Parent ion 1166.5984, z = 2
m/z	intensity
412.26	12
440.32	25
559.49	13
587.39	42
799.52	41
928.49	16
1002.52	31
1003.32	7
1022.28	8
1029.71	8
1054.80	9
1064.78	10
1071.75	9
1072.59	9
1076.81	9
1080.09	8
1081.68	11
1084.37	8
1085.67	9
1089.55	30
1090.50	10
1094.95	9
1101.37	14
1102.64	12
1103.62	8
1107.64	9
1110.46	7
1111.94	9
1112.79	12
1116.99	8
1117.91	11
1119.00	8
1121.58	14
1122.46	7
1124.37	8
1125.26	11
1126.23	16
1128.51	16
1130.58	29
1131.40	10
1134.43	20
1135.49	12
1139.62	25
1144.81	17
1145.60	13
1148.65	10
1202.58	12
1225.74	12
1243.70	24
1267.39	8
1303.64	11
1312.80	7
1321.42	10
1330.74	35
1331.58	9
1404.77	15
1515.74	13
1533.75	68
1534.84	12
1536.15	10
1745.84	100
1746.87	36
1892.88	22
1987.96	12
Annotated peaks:
* 1002.52 = y9
* 1089.55 = y10 +S
* 1202.58 = y11 +L
* 1303.64 = y12 +T
* 1404.77 = y13 +T
* 1533.75 = y14 +E
* 1745.84 = y16 +PD
* 1892.88 = y17 +F
* 440.32 = b2 +(+229.16)-PL
* 587.39 = b3 +F
* 799.52 = b5 +PD
* 928.49 = b6 +E
* 1029.71 = b7 +T
* 1130.58 = b8 +T
* 1243.70 = b9 +L
* 1330.74 = b10 +S
* 1987.96 = b16
* 1072.59 = y10-17
* 1515.74 = y14-18
* 1225.74 = b9-18
* 1312.80 = b10-18
* 412.26 = a2
* 559.49 = a3
* 1102.64 = a8
* 1003.32 = y9 isotope
* 1090.50 = y10 isotope
* 1131.40 = b8 isotope
* 1331.58 = b10 isotope
* 1534.84 = y14 isotope
* 1746.87 = y16 isotope
First choice: (+229.16)-PLFPDETTLSPSQTEDVAR
ID confidence: almost certain
Other candidates: nothing close
Calculated monoisotopic mass: 2331.1797 Da; Share of listed intensity explained: 65%; Backbone bonds with an ion: 9 of 18; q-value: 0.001; Protein: Sushi domain-containing protein 2 (Susd2, Q9DBX3); Taxon: Mus musculus; Residues whose order the peaks leave open: P1-L2, P4-D5, P11-D16, V17-R19

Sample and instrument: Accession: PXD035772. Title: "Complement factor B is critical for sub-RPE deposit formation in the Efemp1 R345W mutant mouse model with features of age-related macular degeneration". In terms of species, the sample is from Mus musculus. Digested with trypsin. Run on Orbitrap Fusion Lumos, fragmented with CID. Fragment tolerance: 0.5 m/z.